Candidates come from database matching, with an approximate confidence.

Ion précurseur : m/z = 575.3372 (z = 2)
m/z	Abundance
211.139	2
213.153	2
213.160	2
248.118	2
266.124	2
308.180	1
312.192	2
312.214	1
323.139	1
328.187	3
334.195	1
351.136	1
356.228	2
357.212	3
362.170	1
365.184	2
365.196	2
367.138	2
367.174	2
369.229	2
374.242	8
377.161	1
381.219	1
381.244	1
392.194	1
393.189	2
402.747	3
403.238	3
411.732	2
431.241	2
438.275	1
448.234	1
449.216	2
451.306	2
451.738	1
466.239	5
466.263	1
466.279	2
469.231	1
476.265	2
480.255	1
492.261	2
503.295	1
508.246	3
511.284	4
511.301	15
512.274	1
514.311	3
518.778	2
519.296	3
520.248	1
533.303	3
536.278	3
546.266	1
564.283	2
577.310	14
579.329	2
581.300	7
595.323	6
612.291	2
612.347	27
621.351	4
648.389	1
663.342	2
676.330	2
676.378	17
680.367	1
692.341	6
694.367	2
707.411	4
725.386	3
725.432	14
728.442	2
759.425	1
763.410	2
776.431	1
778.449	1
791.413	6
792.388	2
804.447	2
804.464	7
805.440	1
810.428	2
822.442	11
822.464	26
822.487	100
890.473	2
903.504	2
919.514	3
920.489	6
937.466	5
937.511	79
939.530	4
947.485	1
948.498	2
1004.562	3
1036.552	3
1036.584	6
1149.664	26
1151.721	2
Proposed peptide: LVDPLTHQVK
Match confidence: 99%
Molecular formula: C52H88N14O15
Error: +3.9 ppm
Share of listed intensity explained: 63%
Bond coverage: 7 of 9
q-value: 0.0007
Specificity: one end was not made by the enzyme
Order not fixed by the main ion series: Q8-K10
Labelled peaks:
- y(3), 374.242
- y(4), 511.301
- y(5), 612.347
- y(6), 725.432
- y(7), 822.487
- y(8), 937.511
- y(9), 1036.584
- b(2), 213.160
- b(3), 328.187
- b(7), 776.431
- y(3)-H2O, 356.228
- y(3)-NH3, 357.212
- y(5)-NH3, 595.323
- y(8)-NH3, 920.489
- parent, 1149.664
- int HQ, 266.124
- int PLT, 312.192
- int HQV, 365.196
- int THQ, 367.174
- int THQV, 466.239
- int LTHQ, 480.255
- int PLTHQ, 577.310
- int PLTHQV, 676.378

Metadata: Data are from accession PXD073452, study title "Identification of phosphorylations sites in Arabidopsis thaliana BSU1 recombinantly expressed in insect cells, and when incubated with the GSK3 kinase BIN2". Species: Arabidopsis thaliana. Protease for the digest: chymotrypsin.